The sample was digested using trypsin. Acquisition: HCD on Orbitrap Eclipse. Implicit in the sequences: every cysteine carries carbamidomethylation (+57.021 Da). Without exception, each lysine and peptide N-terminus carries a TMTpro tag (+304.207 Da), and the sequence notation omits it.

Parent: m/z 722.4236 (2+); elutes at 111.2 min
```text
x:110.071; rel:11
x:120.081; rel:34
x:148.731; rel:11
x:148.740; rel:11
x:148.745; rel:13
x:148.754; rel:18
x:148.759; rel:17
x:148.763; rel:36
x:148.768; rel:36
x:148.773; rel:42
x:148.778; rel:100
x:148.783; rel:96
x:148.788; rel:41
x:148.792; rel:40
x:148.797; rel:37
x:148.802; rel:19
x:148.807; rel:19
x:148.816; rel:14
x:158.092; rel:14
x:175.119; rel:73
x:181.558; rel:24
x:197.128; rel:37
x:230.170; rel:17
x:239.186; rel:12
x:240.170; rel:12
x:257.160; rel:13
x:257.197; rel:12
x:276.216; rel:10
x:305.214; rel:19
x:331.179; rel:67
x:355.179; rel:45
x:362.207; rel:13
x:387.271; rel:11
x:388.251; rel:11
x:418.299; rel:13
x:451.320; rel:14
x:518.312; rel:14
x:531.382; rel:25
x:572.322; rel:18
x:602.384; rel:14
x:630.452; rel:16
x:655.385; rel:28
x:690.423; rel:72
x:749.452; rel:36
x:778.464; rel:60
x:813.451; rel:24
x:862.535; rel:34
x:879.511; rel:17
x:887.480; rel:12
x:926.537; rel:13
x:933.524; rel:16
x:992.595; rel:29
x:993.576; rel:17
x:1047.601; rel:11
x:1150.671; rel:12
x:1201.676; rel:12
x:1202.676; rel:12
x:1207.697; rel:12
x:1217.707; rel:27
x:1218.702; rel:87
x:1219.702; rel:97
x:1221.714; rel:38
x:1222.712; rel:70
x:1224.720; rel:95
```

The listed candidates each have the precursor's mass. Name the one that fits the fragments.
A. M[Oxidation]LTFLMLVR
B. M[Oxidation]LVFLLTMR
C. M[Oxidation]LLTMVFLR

A (M[Oxidation]LTFLMLVR). In terms of matched b and y ions, the counts are 8 for A, 3 for B and 3 for C.

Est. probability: 99%
Annotation: imm. F at 120.081, y1-17 at 158.092, y1 at 175.119, y2-17 at 257.160, cleaved tag at 305.214, y3 at 387.271, y4 at 518.312, b3-64 at 602.384, parent-64^2+ at 690.423, b4-64 at 749.452, y6 at 778.464, b4 at 813.451, b5-64 at 862.535, y7 at 879.511, b5 at 926.537, y8 at 992.595, b6-64 at 993.576